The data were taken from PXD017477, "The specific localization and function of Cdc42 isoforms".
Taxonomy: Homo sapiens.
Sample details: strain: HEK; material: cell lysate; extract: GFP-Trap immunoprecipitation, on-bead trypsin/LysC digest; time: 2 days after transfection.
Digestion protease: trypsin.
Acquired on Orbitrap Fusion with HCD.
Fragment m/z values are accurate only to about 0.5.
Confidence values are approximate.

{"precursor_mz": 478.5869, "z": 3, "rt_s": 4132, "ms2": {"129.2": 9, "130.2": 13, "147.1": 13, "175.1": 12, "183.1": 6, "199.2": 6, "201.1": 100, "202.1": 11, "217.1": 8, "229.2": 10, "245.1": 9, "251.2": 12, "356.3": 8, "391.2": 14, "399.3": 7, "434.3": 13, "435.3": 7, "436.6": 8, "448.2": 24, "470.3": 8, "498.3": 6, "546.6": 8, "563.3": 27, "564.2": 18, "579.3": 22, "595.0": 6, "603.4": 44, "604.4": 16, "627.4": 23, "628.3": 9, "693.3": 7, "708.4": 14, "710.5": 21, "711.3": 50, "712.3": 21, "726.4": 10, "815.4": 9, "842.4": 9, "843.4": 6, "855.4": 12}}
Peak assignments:
y1 +K	147.1
y3 +PF	391.2
y4 +G	448.2
y5 +M	579.3
y9++	546.6
y10++ +I	603.4
b2 +DL	229.2
b4 +IR	498.3
b5 +E	627.4
b6 +V	726.4
b7 +E	855.4
y1-H2O	129.2
y1-NH3	130.2
a2	201.1
a4	470.3
y6 or b6-H2O	708.4
b5 13C	628.3
Possible sequences: {"DLIREVEMGPFK": "99%"}
Calculated monoisotopic mass: 1432.7384 Da; Intensity explained: 53%; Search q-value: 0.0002; Source protein: Cullin-associated NEDD8-dissociated protein 2 (CAND2, O75155); Observed mass: 1432.739 Da